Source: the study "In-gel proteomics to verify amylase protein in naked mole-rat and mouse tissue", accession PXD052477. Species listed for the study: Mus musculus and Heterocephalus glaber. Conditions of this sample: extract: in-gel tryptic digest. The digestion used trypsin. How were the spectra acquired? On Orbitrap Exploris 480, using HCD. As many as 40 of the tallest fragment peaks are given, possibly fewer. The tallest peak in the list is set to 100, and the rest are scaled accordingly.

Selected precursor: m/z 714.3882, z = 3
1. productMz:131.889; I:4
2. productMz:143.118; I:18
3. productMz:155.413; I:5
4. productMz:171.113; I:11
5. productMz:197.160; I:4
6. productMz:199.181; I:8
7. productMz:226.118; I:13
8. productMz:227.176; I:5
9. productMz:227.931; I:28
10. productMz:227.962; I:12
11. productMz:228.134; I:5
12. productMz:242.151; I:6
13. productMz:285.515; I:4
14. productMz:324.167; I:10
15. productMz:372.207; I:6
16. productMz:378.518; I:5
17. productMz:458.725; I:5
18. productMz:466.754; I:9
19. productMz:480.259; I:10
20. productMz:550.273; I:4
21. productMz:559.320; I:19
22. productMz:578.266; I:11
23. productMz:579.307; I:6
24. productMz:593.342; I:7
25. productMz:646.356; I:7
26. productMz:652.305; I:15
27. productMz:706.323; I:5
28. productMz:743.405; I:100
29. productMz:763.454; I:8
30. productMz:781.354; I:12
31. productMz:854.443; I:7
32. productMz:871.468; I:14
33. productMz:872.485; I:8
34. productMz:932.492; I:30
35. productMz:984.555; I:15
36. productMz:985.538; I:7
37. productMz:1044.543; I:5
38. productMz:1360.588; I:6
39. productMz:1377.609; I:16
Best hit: LLQPHSQQPQLQPSPVTSR (confidence 0.90)
Mods: none; Error: +1.8 ppm; Matched intensity: 54%; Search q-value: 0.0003; Observed mass: 2140.143 Da
Marked peaks: 743.405 y7 | 932.492 b8 | 559.320 y5 | 984.555 y9 | 871.468 y8 | 226.118 int. QP | 578.266 int. PHSQQ | 466.754 b8 2+ | 199.181 a2 | 646.356 y6 | 854.443 y8-NH3 | 242.151 int. LQ | 372.207 y7 2+ | 579.307 b10 2+ | 227.176 b2
Likely interfering peptide: AVGLVSHVPEQNQEGDAAYR [z=3] - 171.113 b2 | 228.134 b3 | 480.259 y4 | 652.305 y6 | 781.354 y7 | 1377.609 y12